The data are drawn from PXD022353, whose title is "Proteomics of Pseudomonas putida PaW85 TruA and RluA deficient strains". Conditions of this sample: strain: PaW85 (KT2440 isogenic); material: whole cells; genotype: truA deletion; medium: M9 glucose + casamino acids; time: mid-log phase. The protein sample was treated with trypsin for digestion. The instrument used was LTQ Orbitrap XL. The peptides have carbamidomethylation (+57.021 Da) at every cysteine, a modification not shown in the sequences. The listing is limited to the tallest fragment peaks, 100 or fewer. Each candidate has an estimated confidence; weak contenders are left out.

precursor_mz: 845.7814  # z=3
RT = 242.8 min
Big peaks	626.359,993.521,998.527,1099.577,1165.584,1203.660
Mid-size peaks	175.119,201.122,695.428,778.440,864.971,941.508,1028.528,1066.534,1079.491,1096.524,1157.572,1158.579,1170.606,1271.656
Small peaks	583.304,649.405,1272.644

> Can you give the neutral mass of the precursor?
The value is 2534.322 Da, the product of (m/z − 1.00728) and 3.

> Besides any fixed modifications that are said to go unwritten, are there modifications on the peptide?
None.

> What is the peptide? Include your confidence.
LSAQWEHTLVVTATGYEIFTLR
How sure: 99%

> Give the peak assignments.
175.119: y1; 649.405: y5; 778.440: y6; 941.508: y7; 998.527: y8; 1099.577: y9; 1170.606: y10; 1271.656: y11; 201.122: b2; 1066.534: b9; 1165.584: b10; 583.304: b10 2+

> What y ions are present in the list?
y1, y5, y6, y7, y8, y9, y10 and y11.

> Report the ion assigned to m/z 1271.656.
The ion y11 gives the peak at m/z 1271.656; it corresponds to the last 11 residues (TATGYEIFTLR), charge 1+.